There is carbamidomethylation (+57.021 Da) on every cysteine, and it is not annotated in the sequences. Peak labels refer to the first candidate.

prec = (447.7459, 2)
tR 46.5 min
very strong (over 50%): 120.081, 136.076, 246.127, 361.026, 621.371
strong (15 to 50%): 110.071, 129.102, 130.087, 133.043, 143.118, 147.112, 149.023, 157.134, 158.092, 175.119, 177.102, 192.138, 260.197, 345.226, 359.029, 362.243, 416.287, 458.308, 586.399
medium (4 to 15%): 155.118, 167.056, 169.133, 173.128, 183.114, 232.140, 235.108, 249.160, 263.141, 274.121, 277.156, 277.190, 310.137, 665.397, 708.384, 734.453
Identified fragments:
- 175.119: y1+
- 232.140: y2+
- 345.226: y3+
- 458.308: y4+
- 621.371: y5+
- 734.453: y6+
- 274.121: b2+
- 158.092: y1-NH3+
- 133.043: a1+
- 246.127: a2+
- 136.076: immonium Y
Candidate sequences:
1. CLYLIGR [firm, 99%]
Modifications: only the fixed ones; Elemental formula: C40H67N11O10S; Mass error: -2.3 ppm; Matched intensity: 39%; Cleavages seen: 6 of 6; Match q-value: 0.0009; Species: Mus musculus; Measured neutral mass: 893.477 Da

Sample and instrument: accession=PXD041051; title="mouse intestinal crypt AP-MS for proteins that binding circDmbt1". Sample organism: Mus musculus. Recorded for this sample: material: intestinal crypt protein extract; treatment: circDmbt1 RNA probe pull-down; extract: biotin RNA probe pull-down eluate. The proteins underwent trypsin digestion. Spectra were acquired by HCD fragmentation; the instrument was Q Exactive.